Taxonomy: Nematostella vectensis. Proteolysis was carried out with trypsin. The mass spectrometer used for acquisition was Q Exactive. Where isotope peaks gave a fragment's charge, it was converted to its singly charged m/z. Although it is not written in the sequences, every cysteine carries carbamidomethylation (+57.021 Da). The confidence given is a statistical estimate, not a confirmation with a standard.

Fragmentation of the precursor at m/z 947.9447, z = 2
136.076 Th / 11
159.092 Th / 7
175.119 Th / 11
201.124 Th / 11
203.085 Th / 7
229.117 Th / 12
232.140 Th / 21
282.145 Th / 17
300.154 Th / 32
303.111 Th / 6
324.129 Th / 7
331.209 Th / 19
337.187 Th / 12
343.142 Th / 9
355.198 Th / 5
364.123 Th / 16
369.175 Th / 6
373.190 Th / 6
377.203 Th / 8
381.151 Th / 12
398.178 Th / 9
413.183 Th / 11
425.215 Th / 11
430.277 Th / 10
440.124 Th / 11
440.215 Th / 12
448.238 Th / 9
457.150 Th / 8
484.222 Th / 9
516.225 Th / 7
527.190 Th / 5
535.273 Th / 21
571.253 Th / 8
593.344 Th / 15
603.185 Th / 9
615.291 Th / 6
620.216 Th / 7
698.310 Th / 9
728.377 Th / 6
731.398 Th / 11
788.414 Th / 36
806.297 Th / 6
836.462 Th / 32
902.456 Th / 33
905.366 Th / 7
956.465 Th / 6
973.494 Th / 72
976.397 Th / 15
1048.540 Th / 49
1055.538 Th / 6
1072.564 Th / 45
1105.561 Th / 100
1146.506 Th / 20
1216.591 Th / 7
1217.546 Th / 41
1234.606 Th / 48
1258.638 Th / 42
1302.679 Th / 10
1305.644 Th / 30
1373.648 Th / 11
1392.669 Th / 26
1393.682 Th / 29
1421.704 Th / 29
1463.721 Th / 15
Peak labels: 973.494 = y10 | 1072.564 = y11 | 1258.638 = y12 | 788.414 = y8 | 902.456 = y9 | 1421.704 = y13 | 535.273 = y5 | 976.397 = b9-17 | 731.398 = y7 | 136.076 = imm(Y) | 448.238 = y4 | 457.150 = b5-17 | 377.203 = y3 | 620.216 = b6-17 | 905.366 = b8-17 | 159.092 = imm(W) | 806.297 = b7-17 | 303.111 = internal NGM | 956.465 = y10-17 | 1055.538 = y11-17 | 355.198 = internal PVSA
Interpretation: GNNGMYWVANGPVSATEK
How sure: firm
Modified residues: none; Mass error: +3.6 ppm; Share of listed intensity explained: 34%; Bonds covered: 10 of 17; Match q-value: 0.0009; Source protein: Fascin (NEMVEDRAFT_v1g182068, A7RUD3); Organism: Nematostella vectensis; Observed mass: 1893.875 Da; Termini: one end was not made by the enzyme